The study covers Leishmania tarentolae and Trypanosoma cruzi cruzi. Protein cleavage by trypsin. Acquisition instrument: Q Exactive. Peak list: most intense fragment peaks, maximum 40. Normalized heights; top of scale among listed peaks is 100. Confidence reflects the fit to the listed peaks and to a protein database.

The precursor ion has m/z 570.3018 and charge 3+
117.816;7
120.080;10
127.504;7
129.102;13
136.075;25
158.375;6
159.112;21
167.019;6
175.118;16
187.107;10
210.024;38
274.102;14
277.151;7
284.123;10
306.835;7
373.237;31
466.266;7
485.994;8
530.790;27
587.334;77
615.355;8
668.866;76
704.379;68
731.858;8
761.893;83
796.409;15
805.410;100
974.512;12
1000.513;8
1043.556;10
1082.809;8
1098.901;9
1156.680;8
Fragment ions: y1+ = 175.118, y6++ = 373.237, y8++ = 466.266, y9++ = 530.790, y10++ = 587.334, y11++ = 668.866, y12++ = 704.379, y13++ = 761.893, y14++ = 805.410, b2+ = 187.107, y5-NH3+ = 615.355, y9-NH3+ = 1043.556, y14-H2O++ = 796.409, b3-H2O+ = 284.123, a2+ = 159.112, internal SDA = 274.102, internal YL = 277.151, imm Y = 136.075
Best candidate: VSDAYLEADILRSTR
Chance of being right: 99%
Other possibilities: nothing close
PTMs: none
Calculated mass: 1707.8792 Da
Mass error: +2.6 ppm
Matched intensity: 79%
Cleavages seen: 9 of 14
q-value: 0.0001
Observed mass: 1707.884 Da